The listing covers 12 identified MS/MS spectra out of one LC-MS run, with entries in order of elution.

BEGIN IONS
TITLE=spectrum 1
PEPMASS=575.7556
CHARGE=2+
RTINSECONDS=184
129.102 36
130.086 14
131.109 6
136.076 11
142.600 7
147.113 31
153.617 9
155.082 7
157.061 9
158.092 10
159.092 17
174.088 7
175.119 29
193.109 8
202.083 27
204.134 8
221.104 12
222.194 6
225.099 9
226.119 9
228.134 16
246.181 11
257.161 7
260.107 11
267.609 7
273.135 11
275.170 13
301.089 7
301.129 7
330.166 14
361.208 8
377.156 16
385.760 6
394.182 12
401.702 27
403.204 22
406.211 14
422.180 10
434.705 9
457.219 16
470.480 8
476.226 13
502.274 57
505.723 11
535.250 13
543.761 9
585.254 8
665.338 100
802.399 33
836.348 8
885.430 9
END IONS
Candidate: SNM(ox)HYVNNR [almost certain, 99%]
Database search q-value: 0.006
Fragment annotation:
665.338,y5
502.274,y4
802.399,y6
175.119,y1
401.702,y6(2+)
202.083,b2
403.204,y3
273.135,internal HY-CO
136.076,immonium Y
422.180,b4-CH4SO
158.092,y1-NH3
885.430,y7-CH4SO
543.761,prec-CH4SO(2+)
301.129,internal HY
174.088,a2

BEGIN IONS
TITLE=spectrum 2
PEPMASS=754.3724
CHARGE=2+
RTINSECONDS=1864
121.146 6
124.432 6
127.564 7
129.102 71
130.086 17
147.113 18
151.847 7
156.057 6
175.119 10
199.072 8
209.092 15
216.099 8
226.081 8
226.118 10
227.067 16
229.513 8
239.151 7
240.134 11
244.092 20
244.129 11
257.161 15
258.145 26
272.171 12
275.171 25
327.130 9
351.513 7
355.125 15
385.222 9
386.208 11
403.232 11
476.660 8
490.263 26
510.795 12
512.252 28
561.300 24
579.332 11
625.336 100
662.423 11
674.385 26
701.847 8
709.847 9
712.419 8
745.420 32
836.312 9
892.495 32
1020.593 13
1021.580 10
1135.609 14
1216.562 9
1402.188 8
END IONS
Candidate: EDQDKFALASQQK [almost certain, 99%]
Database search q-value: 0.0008
Fragment annotation:
129.102,y1-H2O
745.420,y7
892.495,y8
258.145,y2-NH3
490.263,y4
674.385,y6
275.171,y2
561.300,y5
244.092,internal DQ
147.113,y1
130.086,y1-NH3
227.067,b2-H2O
257.161,y2-H2O
355.125,b3-H2O
1135.609,y10
1020.593,y9
510.795,y9(2+)
244.129,internal DK
403.232,y3
386.208,y3-NH3
385.222,y3-H2O
1216.562,b11-NH3
216.099,internal SQ

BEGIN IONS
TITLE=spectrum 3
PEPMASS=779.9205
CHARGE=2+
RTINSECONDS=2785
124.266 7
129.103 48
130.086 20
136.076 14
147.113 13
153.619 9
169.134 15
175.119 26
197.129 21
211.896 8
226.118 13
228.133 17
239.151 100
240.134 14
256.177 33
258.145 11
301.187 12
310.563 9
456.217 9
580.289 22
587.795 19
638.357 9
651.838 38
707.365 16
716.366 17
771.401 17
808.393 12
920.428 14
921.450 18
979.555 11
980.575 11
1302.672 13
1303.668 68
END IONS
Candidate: VRPVGELVENQYR [highly likely, 90%]
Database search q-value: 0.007
Fragment annotation:
239.151,b2-NH3
1303.668,y11
256.177,b2
175.119,y1
580.289,y4
197.129,internal PV
771.401,prec-NH3(2+)
169.134,internal PV-CO
136.076,immonium Y
808.393,y6
979.555,b9
638.357,b6

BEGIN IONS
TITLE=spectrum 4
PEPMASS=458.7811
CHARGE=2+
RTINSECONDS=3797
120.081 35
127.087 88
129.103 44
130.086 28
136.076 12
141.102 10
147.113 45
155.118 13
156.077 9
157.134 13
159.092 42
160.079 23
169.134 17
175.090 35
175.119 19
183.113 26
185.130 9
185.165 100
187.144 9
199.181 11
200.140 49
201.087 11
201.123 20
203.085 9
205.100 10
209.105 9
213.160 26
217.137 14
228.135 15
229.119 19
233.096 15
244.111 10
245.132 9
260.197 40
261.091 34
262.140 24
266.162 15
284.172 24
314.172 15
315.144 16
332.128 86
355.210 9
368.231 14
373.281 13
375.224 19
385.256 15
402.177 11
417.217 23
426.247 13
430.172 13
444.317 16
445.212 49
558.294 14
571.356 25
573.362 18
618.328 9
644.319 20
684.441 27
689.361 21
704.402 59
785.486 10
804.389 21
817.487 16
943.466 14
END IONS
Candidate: VLMEAIIK [almost certain, 99%]
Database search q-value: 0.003
Fragment annotation:
185.165,a2
332.128,internal MEA
704.402,y6
445.212,internal LMEA
147.113,y1
129.103,y1-H2O
260.197,y2
130.086,y1-NH3
213.160,b2
573.362,y5
444.317,y4
817.487,y7
314.172,internal EAI
373.281,y3

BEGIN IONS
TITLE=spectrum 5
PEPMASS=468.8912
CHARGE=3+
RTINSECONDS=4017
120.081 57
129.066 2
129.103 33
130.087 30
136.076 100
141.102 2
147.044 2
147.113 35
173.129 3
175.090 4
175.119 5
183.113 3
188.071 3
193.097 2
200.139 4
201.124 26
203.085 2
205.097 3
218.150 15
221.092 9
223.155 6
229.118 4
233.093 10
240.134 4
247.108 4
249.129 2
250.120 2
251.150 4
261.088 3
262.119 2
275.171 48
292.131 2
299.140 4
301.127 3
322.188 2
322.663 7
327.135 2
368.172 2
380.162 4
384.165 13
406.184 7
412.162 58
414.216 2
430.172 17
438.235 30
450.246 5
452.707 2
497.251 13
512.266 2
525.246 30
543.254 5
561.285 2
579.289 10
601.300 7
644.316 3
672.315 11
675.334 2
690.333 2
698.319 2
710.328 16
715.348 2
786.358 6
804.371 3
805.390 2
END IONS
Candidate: EYHIFNYYGAK [almost certain, 99%]
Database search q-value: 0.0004
Fragment annotation:
136.076,immonium Y
412.162,b3-H2O
120.081,immonium F
275.171,y3
147.113,y1
129.103,y1-H2O
130.087,y1-NH3
525.246,b4-H2O
438.235,y4
201.124,y2-NH3
430.172,b3
218.150,y2
672.315,b5-H2O
221.092,internal YG
601.300,y5
223.155,internal HI-CO
786.358,b6-H2O
543.254,b4
251.150,internal HI
299.140,internal YY-CO
200.139,y2-H2O
301.127,internal YH
804.371,b6
129.066,internal GA
715.348,y6
698.319,y6-NH3
193.097,internal YG-CO
561.285,internal YHIF
414.216,internal YHI
327.135,internal YY
292.131,internal YGA
262.119,internal FN

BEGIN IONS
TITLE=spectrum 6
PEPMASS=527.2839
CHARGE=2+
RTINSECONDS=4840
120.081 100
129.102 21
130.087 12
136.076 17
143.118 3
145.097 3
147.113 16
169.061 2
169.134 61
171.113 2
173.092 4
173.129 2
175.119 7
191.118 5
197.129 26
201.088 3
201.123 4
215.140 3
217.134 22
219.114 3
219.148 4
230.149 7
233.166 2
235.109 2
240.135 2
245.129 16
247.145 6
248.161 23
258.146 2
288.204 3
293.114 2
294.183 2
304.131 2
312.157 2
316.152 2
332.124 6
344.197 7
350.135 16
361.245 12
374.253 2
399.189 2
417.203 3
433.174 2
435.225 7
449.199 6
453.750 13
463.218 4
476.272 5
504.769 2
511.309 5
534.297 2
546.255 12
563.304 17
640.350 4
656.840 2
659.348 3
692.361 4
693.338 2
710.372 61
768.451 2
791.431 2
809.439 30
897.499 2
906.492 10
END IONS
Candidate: FPVFSDITK [almost certain, 99%]
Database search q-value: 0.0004
Fragment annotation:
120.081,immonium F
710.372,y6
169.134,internal PV-CO
809.439,y7
197.129,internal PV
248.161,y2
217.134,a2
129.102,y1-H2O
563.304,y5
245.129,b2
350.135,internal FSD
147.113,y1
453.750,y8(2+)
361.245,y3
130.087,y1-NH3
546.255,internal PVFSD
906.492,y8
344.197,b3
230.149,y2-H2O
332.124,internal FSD-H2O
247.145,internal VF
476.272,y4
692.361,y6-H2O
219.148,internal VF-CO
463.218,internal FSDI
215.140,internal IT
316.152,internal SDI
235.109,internal FS
791.431,y7-H2O

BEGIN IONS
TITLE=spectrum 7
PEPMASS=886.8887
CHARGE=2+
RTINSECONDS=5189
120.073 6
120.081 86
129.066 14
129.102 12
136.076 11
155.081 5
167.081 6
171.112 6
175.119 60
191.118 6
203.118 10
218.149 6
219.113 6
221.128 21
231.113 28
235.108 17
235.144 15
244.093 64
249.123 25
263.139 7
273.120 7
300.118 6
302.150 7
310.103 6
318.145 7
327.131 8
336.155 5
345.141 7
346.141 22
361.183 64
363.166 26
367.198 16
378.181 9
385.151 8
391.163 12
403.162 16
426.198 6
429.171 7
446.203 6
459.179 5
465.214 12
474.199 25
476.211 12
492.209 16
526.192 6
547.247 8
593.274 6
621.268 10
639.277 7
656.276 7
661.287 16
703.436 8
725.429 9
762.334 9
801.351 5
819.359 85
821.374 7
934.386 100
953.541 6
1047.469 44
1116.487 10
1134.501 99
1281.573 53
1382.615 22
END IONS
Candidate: AGDFTFSIDGTNADADR [almost certain, 99%]
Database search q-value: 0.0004
Fragment annotation:
934.386,y9
1134.501,y11
120.081,immonium F
819.359,y8
244.093,b3
361.183,y3
175.119,y1
1281.573,y12
1047.469,y10
231.113,internal FT-H2O
363.166,a4
249.123,internal FT
474.199,b5-H2O
1382.615,y13
221.128,internal FT-CO
235.108,internal FS
492.209,b5
661.287,y6
129.066,b2
391.163,b4
476.211,y4
621.268,b6-H2O
1116.487,y11-H2O
762.334,y7
547.247,y5
273.120,y2-NH3
639.277,b6
318.145,internal TFS-H2O
801.351,y8-H2O
459.179,y4-NH3
336.155,internal TFS

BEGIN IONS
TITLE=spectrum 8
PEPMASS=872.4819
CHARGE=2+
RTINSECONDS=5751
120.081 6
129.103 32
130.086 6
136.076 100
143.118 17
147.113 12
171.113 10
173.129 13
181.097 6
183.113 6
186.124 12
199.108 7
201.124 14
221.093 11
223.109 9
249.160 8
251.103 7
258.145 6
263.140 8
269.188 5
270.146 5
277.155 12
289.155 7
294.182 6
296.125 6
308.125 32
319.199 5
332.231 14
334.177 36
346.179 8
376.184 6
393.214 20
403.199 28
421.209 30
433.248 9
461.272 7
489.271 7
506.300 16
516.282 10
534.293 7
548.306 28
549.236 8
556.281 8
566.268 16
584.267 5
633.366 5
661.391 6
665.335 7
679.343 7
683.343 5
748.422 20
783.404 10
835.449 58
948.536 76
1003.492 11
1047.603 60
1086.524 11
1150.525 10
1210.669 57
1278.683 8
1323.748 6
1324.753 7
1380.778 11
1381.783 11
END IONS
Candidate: LSYGLYVISSISEGKK [almost certain, 99%]
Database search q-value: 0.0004
Fragment annotation:
136.076,immonium Y
948.536,y9
1047.603,y10
835.449,y8
1210.669,y11
334.177,internal YGL
129.103,y1-H2O
308.125,internal SYG
421.209,b4
403.199,b4-H2O
548.306,y5
748.422,y7
393.214,a4
143.118,internal GL-CO
506.300,a5
201.124,b2
332.231,y3
173.129,a2
277.155,internal LY
147.113,y1
186.124,internal GK
1381.783,y13 iso1
1380.778,y13
221.093,internal YG
171.113,internal GL
516.282,b5-H2O
433.248,internal GLYV
223.109,internal SY-CO
249.160,internal LY-CO
263.140,internal YV
346.179,b3-H2O
461.272,y4
1324.753,y12 iso1
251.103,internal SY
534.293,b5
679.343,b6-H2O
1323.748,y12
130.086,y1-NH3
183.113,b2-H2O
661.391,y6

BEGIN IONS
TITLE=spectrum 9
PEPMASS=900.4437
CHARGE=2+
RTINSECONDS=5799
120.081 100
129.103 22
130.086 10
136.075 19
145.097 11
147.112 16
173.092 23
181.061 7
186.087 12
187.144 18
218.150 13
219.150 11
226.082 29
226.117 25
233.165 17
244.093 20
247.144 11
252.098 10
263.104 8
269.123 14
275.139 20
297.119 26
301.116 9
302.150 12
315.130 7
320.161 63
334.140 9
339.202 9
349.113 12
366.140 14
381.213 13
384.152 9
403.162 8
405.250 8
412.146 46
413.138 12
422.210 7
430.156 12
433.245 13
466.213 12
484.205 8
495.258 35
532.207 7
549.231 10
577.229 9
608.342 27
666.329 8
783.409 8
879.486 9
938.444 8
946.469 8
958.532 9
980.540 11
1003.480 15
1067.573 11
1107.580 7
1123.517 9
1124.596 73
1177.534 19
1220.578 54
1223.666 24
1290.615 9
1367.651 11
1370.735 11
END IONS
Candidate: ENADFVGSTSAIINYAK [almost certain, 99%]
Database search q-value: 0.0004
Fragment annotation:
120.081,immonium F
1124.596,y11
412.146,b4-H2O
495.258,y4
226.082,b2-H2O
608.342,y5
297.119,b3-H2O
1223.666,y12
129.103,y1-H2O
244.093,b2
136.075,immonium Y
147.112,y1
381.213,y3
218.150,y2
186.087,internal NA
430.156,b4
1370.735,y13
980.540,y9
219.150,internal FV-CO
1067.573,y10
247.144,internal FV
130.086,y1-NH3
549.231,a5
879.486,y8
334.140,internal ADF
301.116,internal NAD
577.229,b5
263.104,internal DF
315.130,b3
1107.580,y11-NH3

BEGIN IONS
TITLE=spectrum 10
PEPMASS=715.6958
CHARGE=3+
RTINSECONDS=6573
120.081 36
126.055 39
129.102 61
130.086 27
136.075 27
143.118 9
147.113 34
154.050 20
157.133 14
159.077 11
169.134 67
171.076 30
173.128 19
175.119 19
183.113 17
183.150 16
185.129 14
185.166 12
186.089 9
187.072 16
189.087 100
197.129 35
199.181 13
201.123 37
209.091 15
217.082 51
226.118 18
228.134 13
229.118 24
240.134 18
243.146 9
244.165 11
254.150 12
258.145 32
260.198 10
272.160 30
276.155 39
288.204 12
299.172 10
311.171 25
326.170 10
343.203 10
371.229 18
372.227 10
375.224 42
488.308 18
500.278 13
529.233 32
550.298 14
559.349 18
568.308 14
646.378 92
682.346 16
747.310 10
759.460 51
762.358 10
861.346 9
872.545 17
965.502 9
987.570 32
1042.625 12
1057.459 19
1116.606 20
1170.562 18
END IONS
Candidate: SEPVNKENMEDLISAIVEK [almost certain, 99%]
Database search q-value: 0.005
Fragment annotation:
189.087,a2
646.378,y6
129.102,y1-H2O
217.082,b2
759.460,y7
375.224,y3
276.155,y2
147.113,y1
258.145,y2-H2O
987.570,y9
272.160,internal ISA
130.086,y1-NH3
311.171,internal PVN
1116.606,y10
488.308,y4
559.349,y5
371.229,y7-H2O(2+)
872.545,y8
550.298,y10-NH3(2+)
568.308,internal PVNKE
254.150,internal ISA-H2O
326.170,internal EPV

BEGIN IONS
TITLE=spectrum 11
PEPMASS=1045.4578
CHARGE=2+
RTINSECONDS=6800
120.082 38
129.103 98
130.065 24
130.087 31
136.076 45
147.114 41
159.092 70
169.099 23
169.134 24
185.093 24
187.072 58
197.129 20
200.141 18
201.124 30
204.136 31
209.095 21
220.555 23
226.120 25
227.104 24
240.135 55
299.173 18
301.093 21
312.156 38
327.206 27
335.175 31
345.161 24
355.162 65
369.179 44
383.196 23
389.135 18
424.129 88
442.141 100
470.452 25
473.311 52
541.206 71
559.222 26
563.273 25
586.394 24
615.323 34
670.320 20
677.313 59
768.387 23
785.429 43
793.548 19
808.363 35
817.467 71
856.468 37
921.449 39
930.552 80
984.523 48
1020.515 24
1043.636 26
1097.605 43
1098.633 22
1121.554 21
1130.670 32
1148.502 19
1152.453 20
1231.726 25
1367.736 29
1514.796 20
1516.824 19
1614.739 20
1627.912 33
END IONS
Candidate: C(cam)GGTTVDDYTVIMGGPMMGK [highly likely, 90%]
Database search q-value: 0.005
Fragment annotation:
129.103,y1-H2O
677.313,y7
136.076,immonium Y
147.114,y1
921.449,y9
808.363,y8
335.175,y3
204.136,y2
130.087,y1-NH3
563.273,y5
1020.515,y10
1121.554,y11

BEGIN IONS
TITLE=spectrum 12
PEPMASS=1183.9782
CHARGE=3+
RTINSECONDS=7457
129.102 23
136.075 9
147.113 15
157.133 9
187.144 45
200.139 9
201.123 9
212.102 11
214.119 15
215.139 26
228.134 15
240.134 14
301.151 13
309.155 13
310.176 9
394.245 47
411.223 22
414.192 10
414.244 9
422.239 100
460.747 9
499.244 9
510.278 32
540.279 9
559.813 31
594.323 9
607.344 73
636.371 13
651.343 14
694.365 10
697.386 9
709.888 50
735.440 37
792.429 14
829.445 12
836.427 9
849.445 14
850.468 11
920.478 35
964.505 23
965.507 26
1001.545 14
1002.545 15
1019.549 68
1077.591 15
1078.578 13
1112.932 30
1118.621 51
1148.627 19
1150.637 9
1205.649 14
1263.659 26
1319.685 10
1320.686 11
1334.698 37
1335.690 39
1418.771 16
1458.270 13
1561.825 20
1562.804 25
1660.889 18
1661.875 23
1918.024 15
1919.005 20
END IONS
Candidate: TIPPGGIPSSVGAVVSNVGTVVNIADAINDKPVTYK [highly likely, 90%]
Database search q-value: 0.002
Fragment annotation:
422.239,internal PPGGI
607.344,y5
187.144,a2
1335.690,y12 iso1
1334.698,y12
735.440,y6
1263.659,y11
965.507,y8 iso1
215.139,b2
129.102,y1-H2O
964.505,y8
411.223,y3
1561.825,y14
1148.627,y10
1660.889,y15
228.134,internal GGI
1077.591,y9
147.113,y1
1918.024,y18
309.155,internal PPGG
636.371,b7
301.151,internal VSN
850.468,y7
212.102,internal PGG
136.075,immonium Y
310.176,y2

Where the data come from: Sample conditions: organism: Clostridium kluyveri-dominated enrichment culture; material: cell pellet; medium: mineral medium. Cleavage enzyme: trypsin. Acquired on Q Exactive with HCD.